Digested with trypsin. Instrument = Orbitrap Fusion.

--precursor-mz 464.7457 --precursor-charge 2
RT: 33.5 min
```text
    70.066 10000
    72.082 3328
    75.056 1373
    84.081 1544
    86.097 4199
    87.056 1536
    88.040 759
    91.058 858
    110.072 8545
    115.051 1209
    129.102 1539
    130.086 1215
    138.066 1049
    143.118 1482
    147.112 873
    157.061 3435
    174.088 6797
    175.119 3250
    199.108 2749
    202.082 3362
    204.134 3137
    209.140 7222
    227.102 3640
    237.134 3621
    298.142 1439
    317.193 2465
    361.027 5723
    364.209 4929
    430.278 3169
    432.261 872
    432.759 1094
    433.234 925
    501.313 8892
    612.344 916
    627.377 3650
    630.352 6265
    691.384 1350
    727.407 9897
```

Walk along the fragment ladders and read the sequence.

Neutral precursor mass: 927.477 Da, from m/z 464.7457 at charge 2+.

Reading the y ions from the C-terminus, with water plus a proton (19.018) as the start:
y1 175.119: +156.101 = R
y3 317.193: +142.074 = possibly A + A
y4 430.278: +113.085 = L/I
y5 501.313: +71.035 = A
y6 630.352: +129.039 = E
y7 727.407: +97.055 = P
Gap between the last y ion and the whole peptide (MH+): 201.08 = maybe N + S; order not shown

Sequence with mass gaps: <gap 201.08>PEAL<gap 142.074>R. Any L could be I.

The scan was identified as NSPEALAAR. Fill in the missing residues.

201.08 = NS (calculated 201.075)
142.074 = AA (calculated 142.074)
Calculated mass 927.477 Da; observed 927.477 Da.

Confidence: confident
Ion assignments:
imm(P): 70.066
imm(L/I): 86.097
a(1): 87.056
a(2): 174.088
y(1): 175.119
int PE-28: 199.108
b(2): 202.082
int PE: 227.102
int PEA: 298.142
y(3): 317.193
y(7)^2: 364.209
y(4): 430.278
y(5): 501.313
y(6)-18: 612.344
y(6): 630.352
y(7): 727.407